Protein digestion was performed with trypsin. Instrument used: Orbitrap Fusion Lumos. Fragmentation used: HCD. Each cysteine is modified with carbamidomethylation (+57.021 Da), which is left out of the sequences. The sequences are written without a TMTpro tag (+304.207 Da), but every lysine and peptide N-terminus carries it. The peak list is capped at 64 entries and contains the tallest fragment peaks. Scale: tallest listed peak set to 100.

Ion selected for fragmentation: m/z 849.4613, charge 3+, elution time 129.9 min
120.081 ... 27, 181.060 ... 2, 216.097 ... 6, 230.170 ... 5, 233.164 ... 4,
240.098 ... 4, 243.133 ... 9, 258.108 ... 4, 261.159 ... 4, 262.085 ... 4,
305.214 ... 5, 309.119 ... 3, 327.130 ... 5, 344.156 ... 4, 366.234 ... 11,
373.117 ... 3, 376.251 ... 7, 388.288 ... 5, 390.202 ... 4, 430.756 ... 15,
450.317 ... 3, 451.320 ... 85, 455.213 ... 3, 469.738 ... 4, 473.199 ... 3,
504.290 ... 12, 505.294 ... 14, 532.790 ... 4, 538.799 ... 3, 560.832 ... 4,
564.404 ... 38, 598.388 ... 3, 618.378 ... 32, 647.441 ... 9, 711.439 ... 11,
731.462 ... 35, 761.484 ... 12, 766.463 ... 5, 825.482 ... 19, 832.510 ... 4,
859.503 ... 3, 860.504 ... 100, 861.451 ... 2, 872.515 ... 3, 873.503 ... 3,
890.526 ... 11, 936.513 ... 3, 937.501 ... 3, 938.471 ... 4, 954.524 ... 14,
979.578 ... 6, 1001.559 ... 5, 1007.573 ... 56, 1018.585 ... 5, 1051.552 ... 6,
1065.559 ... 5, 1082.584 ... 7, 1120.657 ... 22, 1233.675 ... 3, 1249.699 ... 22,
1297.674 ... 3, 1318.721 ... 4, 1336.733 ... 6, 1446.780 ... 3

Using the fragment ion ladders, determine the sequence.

Precursor m/z 849.4613 at 3+ works out to 2545.362 Da neutral mass.

y fragments, read from the C-terminus, starting with one water and one proton (19.018):
y1 451.320: +432.302 = K(+304.21)
y2 564.404: +113.084 = L/I
y3 711.439: +147.035 = M(+15.99)
y4 825.482: +114.043 = N
y5 954.524: +129.042 = E
y6 1082.584: +128.060 = Q
y8 1297.674: +215.090 = a mass that would fit N + T, or Q + S
From the last y ion up to MH+: 1248.70 = residues not identified by this step

b ladder, read from the N-terminal end, beginning with a proton (1.007):
b1 376.251: +375.244 = A with the terminal +304.21
b2 505.294: +129.043 = E
b3 618.378: +113.084 = L/I
b4 731.462: +113.084 = L/I
b5 860.504: +129.042 = E
b6 1007.573: +147.069 = F
b7 1120.657: +113.084 = L/I
b8 1249.699: +129.042 = E
b9 1336.733: +87.034 = S

Joining the ladders at b 1336.733 and y 1082.584: 128.06 = Q

It matches AELLEFLESQQENM[Oxidation]IK, which is 2545.359 Da by calculation. Telling L from I takes more than these masses.

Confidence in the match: 99%
Explained peaks:
| m/z | ion |
|---|---|
| 120.081 | Imm-F |
| 216.097 | internal SQ |
| 233.164 | internal FL-CO |
| 240.098 | internal QE-H2O |
| 243.133 | internal EL |
| 258.108 | internal QE |
| 261.159 | internal FL |
| 262.085 | internal NM[Oxidation] |
| 305.214 | tag ion |
| 344.156 | internal SQQ |
| 376.251 | b1 |
| 390.202 | internal LEF |
| 451.320 | y1 |
| 473.199 | internal ESQQ |
| 505.294 | b2 |
| 532.790 | y6-H2O^2+ |
| 564.404 | y2 |
| 618.378 | b3 |
| 647.441 | y3-CH4SO |
| 711.439 | y3 |
| 731.462 | b4 |
| 761.484 | y4-CH4SO |
| 825.482 | y4 |
| 832.510 | a5 |
| 860.504 | b5 |
| 890.526 | y5-CH4SO |
| 936.513 | y5-H2O |
| 937.501 | y5-NH3 |
| 954.524 | y5 |
| 979.578 | a6 |
| 1007.573 | b6 |
| 1018.585 | y6-CH4SO |
| 1065.559 | y6-NH3 |
| 1082.584 | y6 |
| 1120.657 | b7 |
| 1233.675 | y8-CH4SO |
| 1249.699 | b8 |
| 1297.674 | y8 |
| 1318.721 | b9-H2O |
| 1336.733 | b9 |
| 1446.780 | b10-H2O |